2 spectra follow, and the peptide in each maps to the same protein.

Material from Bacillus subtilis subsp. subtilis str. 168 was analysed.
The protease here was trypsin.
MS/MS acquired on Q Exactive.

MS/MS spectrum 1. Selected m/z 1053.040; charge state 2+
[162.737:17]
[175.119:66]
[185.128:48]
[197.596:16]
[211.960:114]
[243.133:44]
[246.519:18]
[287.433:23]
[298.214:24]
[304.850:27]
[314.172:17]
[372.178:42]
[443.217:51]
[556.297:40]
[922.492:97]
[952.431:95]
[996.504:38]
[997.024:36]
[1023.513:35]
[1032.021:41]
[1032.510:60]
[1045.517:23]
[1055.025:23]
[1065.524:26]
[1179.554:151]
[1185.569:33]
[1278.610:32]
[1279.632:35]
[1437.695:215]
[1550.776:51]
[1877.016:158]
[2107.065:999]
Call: LAIEELGTVNLGSIDEFER
Probability: 99%
Identified fragments:
175.12  y1+ +R
952.43  y8+
1065.52  y9+ +L
1179.55  y10+ +N
1278.61  y11+ +V
996.50  y18++
185.13  b2+ +LA
298.21  b3+ +I
556.30  b5+ +EE

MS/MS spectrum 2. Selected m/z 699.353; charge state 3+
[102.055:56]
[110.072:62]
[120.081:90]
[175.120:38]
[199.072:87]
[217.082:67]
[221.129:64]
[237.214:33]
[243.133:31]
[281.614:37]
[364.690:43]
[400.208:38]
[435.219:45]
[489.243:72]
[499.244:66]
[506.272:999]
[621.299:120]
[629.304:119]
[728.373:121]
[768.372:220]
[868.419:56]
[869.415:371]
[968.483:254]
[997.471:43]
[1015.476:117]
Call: HSSFLGVASELVTFDPAYR
Probability: 99%
Identified fragments:
175.12  y1+ +R
506.27  y4+ +PAY
621.30  y5+ +D
768.37  y6+ +F
869.42  y7+ +T
968.48  y8+ +V
629.30  b6+
728.37  b7+ +V
364.69  b7++
400.21  b8++ +A
1015.48  b10+ +SE
489.24  y4-NH3+
997.47  b10-H2O+
499.24  b10-H2O++
199.07  internal SE-H2O
217.08  internal SE
243.13  internal EL
102.06  imm(E)
110.07  imm(H)
120.08  imm(F)

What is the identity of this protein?
Chromosome partition protein Smc (smc, P51834).

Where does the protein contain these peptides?
HSSFLGVASELVTFDPAYR (596-614), LAIEELGTVNLGSIDEFER (978-996).

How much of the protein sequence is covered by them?
3% (38 of 1186 residues).